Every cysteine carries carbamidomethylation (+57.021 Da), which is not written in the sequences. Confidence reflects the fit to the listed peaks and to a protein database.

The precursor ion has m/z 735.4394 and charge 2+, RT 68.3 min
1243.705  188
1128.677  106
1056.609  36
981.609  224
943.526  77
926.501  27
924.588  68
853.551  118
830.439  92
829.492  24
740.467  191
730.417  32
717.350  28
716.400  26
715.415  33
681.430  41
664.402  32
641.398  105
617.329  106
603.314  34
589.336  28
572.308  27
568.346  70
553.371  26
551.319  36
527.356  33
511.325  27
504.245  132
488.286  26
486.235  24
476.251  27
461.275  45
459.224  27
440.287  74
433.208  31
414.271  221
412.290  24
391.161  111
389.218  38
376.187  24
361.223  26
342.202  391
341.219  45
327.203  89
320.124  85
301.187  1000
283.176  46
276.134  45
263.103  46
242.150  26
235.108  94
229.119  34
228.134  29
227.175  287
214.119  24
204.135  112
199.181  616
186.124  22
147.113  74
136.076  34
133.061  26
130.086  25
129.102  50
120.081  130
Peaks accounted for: y(1) +K = 147.113; y(2) +G = 204.135; y(3) +P = 301.187; y(4) +L = 414.271; y(5) +I = 527.356; y(6) +N = 641.398; y(7) +V = 740.467; y(8) +I = 853.551; y(9) +A = 924.588; y(10) +G = 981.609; y(11) +F = 1128.677; y(12) +D = 1243.705; b(2) +LL = 227.175; b(3) +D = 342.202; b(6) +FGA = 617.329; b(7) +I = 730.417; b(9) +VN = 943.526; b(10) +I = 1056.609; y(1)-H2O = 129.102; y(1)-NH3 = 130.086; y(2)-H2O = 186.124; y(3)-H2O = 283.176; b(9)-NH3 = 926.501; a(2) = 199.181; a(6) = 589.336; internal-VN = 214.119; internal-NI = 228.134; internal-LD = 229.119; internal-DF-CO = 235.108; internal-GAI = 242.150; internal-DF = 263.103; internal-FGA = 276.134; internal-DFG = 320.124; internal-IVN = 327.203; internal-NIL = 341.219; internal-LDF = 376.187; internal-FGAI = 389.218; internal-DFGA = 391.161; internal-LDFG = 433.208; internal-IVNI = 440.287; Imm-F = 120.081
Top hit: LLDFGAIVNILPGK
Chance of being right: 99%
Molecular formula: C70H116N16O18; Monoisotopic mass: 1468.8654 Da; Observed mass: 1468.864 Da

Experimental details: The sample material stems from Cupriavidus necator H16. Conditions of this sample: strain: H16 (DSM 428); genome: GCA_000009285.2; material: whole cells; setting: chemostat steady state; medium: minimal medium, ammonium limitation (fructose carbon source); dilution rate: 0.25 per hour. Digestion was done with trypsin. Instrument: Q Exactive HF, HCD.